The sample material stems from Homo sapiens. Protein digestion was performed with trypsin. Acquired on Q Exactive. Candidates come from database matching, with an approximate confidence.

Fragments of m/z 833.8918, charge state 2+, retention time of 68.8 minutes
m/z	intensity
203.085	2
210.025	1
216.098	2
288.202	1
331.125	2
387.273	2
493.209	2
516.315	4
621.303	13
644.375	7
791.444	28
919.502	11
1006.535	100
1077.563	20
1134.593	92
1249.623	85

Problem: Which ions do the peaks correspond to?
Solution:
y8 1006.535
y10 1134.593
y11 1249.623
y6 791.444
y9 1077.563
y7 919.502
y5 644.375
y4 516.315
internal-SQ 216.098
internal-SQD 331.125
y3 387.273
b2 203.085
y2 288.202

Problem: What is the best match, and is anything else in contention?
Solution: AMSQDGASQFQEVIR
Posterior probability: 0.90
Lower-ranked matches: none close

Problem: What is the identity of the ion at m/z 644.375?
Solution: m/z 644.375 is due to y5, that is, the last 5 residues (QEVIR), charge 1+.